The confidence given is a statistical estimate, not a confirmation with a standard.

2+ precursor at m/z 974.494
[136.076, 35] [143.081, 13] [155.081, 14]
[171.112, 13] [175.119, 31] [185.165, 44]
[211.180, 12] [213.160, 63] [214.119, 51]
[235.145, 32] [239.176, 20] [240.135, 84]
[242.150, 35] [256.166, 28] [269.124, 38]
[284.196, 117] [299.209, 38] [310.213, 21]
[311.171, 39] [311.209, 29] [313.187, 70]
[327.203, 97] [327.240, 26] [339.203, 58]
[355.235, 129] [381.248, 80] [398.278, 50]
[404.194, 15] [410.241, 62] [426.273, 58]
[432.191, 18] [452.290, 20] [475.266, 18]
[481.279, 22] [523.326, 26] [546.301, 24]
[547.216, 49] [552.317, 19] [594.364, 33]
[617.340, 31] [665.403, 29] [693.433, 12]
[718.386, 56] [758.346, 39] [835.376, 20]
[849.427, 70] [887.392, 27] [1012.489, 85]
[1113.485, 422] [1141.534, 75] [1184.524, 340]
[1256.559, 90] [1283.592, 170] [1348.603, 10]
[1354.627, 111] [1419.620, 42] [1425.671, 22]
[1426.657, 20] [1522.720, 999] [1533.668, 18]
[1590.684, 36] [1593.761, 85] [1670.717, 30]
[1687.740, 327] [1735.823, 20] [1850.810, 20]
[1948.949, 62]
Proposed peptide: LVAAAPAAVAPEESGFYER (99%)
Formula: C88H134N22O28
Share of listed intensity explained: 67%
Cleavages seen: 12 of 18
From protein: Thioredoxin/glutathione peroxidase BtuE (btuE, A0A7H8UIP6)
Location: 111-129
Organism: Enterobacter cloacae
Observed mass: 1946.973 Da
Peaks accounted for: 136.076 [imm(Y)], 143.081 [int(AA)], 171.112 [int(VA)], 175.119 [y1], 185.165 [a2], 213.160 [b2], 214.119 [int(AAA)], 240.135 [int(AAP)], 242.150 [int(VAA)], 284.196 [b3], 311.171 [int(AAAP)], 313.187 [int(VAAA)], 327.240 [a4], 339.203 [int(PAAV)], 355.235 [b4], 398.278 [a5], 410.241 [int(PAAVA)], 426.273 [b5], 523.326 [b6], 594.364 [b7], 665.403 [b8], 758.346 [y6], 887.392 [y7], 1113.485 [y9], 1184.524 [y10], 1283.592 [y11], 1354.627 [y12], 1425.671 [y13], 1522.720 [y14], 1593.761 [y15], 1735.823 [y17]

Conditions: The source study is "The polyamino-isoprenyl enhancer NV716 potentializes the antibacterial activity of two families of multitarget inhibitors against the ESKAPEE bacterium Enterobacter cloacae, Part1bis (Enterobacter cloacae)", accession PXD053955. The sample was prepared from Enterobacter cloacae. Sample conditions: strain: ATCC 23355; material: cell lysate; extract: streptavidin enrichment of click-labelled proteins. enzyme=trypsin. Mass spectrometer: Q Exactive Plus. Where isotope peaks gave a fragment's charge, it was converted to its singly charged m/z.